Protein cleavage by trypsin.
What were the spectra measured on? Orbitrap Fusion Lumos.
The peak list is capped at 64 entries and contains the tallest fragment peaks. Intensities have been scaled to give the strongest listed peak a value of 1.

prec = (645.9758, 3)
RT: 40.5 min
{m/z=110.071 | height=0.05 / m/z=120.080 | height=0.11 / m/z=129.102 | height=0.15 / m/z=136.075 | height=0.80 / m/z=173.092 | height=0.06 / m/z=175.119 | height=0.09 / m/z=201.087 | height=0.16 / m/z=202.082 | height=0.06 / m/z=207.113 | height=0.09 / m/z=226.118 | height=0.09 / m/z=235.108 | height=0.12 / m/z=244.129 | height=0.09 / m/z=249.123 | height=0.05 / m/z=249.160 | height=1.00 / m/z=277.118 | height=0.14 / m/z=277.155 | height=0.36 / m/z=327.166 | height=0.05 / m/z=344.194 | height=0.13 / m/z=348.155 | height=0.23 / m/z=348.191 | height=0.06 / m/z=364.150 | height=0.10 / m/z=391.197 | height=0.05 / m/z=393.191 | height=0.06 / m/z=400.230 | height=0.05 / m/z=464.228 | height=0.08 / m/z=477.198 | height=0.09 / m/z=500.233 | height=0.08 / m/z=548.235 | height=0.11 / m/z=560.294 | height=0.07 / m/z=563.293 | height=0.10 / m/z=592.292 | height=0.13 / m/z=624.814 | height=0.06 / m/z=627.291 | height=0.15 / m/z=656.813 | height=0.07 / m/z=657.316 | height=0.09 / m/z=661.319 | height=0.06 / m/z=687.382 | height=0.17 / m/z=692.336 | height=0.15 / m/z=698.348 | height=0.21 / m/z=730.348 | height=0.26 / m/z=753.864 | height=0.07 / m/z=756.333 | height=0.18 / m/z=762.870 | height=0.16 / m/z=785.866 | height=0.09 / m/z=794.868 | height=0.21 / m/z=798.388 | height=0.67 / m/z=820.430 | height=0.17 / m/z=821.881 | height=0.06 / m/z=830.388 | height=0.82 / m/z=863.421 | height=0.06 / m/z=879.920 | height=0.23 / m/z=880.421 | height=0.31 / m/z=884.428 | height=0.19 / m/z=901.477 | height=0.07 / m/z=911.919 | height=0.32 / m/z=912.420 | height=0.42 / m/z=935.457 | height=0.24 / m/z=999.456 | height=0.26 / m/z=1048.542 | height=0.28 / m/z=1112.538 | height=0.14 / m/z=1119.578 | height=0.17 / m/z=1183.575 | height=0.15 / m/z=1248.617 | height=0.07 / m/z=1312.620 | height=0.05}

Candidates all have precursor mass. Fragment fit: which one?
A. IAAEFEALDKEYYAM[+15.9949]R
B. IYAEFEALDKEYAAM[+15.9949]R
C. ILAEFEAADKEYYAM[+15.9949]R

B.

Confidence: 0.99
Peaks accounted for: 175.119 -> y1 | 393.191 -> y3 | 464.228 -> y4 | 627.291 -> y5 | 756.333 -> y6 | 884.428 -> y7 | 999.456 -> y8 | 500.233 -> y8^2+ | 1112.538 -> y9 | 1183.575 -> y10 | 592.292 -> y10^2+ | 1312.620 -> y11 | 656.813 -> y11^2+ | 730.348 -> y12^2+ | 794.868 -> y13^2+ | 830.388 -> y14^2+ | 911.919 -> y15^2+ | 277.155 -> b2 | 348.191 -> b3 | 400.230 -> y4-CH4SO | 563.293 -> y5-CH4SO | 692.336 -> y6-CH4SO | 820.430 -> y7-CH4SO | 935.457 -> y8-CH4SO | 1048.542 -> y9-CH4SO | 1119.578 -> y10-CH4SO | 560.294 -> y10-CH4SO^2+ | 1248.617 -> y11-CH4SO | 624.814 -> y11-CH4SO^2+ | 698.348 -> y12-CH4SO^2+ | 762.870 -> y13-CH4SO^2+ | 785.866 -> y13-H2O^2+ | 798.388 -> y14-CH4SO^2+ | 821.881 -> y14-NH3^2+ | 879.920 -> y15-CH4SO^2+ | 249.160 -> a2 | 173.092 -> internal AE-CO | 201.087 -> internal AE | 207.113 -> internal YA-CO | 235.108 -> internal YA | 244.129 -> internal DK | 249.123 -> internal EF-CO | 277.118 -> internal EF | 348.155 -> internal AEF | 364.150 -> internal YAE | 477.198 -> internal AEFE | 120.080 -> immonium F | 136.075 -> immonium Y | 657.316 -> y11^2+ iso1 | 880.421 -> y15-CH4SO^2+ iso1 | 912.420 -> y15^2+ iso1